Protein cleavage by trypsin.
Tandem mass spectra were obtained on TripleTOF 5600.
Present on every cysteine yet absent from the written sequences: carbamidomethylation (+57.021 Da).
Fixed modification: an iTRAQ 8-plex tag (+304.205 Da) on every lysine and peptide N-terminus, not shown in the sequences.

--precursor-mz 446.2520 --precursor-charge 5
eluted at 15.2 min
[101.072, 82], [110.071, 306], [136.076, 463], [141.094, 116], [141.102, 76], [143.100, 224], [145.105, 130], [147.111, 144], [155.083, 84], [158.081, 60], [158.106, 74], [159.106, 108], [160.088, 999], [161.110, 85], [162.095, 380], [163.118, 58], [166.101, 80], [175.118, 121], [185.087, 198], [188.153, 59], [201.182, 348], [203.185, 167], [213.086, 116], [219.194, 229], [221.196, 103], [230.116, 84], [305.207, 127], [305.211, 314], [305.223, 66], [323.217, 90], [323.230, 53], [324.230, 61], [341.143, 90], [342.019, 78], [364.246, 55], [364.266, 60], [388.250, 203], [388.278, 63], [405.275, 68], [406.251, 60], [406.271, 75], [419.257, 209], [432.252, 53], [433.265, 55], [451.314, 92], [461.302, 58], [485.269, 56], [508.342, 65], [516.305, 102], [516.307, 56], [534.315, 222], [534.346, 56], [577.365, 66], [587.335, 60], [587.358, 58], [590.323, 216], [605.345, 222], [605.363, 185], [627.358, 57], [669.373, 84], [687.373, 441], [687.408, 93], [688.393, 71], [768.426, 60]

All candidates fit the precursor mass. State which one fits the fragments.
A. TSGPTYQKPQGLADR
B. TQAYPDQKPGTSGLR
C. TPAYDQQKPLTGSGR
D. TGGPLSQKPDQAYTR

Choose B, TQAYPDQKPGTSGLR.

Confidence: high, 99%
Labelled peaks:
mz,ion
136.076,immonium Y
687.373,y7
305.211,whole tag
534.315,b2
590.323,y6
605.363,b3
175.118,y1
341.143,internal PDQ
669.373,y7-H2O
577.365,a3
587.335,b3-H2O
768.426,b4
516.307,b2-H2O
432.252,y4